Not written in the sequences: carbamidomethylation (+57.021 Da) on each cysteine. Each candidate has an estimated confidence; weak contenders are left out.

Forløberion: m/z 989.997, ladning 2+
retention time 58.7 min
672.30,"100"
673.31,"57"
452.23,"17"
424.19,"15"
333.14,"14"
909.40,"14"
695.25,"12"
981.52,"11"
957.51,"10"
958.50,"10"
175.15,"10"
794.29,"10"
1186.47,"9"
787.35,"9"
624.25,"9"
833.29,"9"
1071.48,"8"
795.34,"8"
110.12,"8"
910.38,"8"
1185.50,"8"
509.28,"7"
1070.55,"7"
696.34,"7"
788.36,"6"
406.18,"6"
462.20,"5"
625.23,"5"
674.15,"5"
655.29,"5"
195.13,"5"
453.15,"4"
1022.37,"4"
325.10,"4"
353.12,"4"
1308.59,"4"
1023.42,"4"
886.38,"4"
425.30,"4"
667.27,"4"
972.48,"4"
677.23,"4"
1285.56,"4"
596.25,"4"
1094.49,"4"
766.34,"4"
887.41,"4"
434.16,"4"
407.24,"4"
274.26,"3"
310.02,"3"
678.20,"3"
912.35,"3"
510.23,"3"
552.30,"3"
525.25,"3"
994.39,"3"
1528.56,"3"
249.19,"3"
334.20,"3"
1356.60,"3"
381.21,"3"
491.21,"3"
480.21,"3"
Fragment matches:
y(1) +R: 175.15
y(3) +GT: 333.14
y(4) +E: 462.20
y(6) +PI: 672.30
y(7) +D: 787.35
y(8) +V: 886.38
y(9) +A: 957.51
y(10) +I: 1070.55
y(11) +D: 1185.50
y(16)++: 833.29
b(5): 452.23
b(6) +G: 509.28
b(7) +D: 624.25
b(8) +A: 695.25
b(9) +V: 794.29
b(10) +D: 909.40
b(11) +I: 1022.37
y(6)-NH3: 655.29
b(5)-H2O: 434.16
b(6)-H2O: 491.21
b(8)-H2O: 677.23
a(5): 424.19
a(7): 596.25
a(8): 667.27
a(9): 766.34
H immonium: 110.12
b(5) M+1: 453.15
b(6) M+1: 510.23
y(6) M+1: 673.31
b(8) M+1: 696.34
b(10) M+1: 910.38
Peptide matches: {"VGTGHGDAVDIAVDPIEGTR": "99%"}
Modified residues: none
Molecular formula: C83H135N25O31
Explained intensity: 71%
Bond coverage: 14 of 19
Observed mass: 1977.979 Da
Order taken from the database: V1-G4, P15-I16, G18-T19

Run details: The sample analysed here came from Salmonella phage SPN3US. Recorded for this sample: material: cells; medium: M9CA medium with glucose. Cleaved with trypsin. Data acquired on Orbitrap Fusion Lumos. Low-resolution MS/MS; allow 0.5 m/z on fragment masses.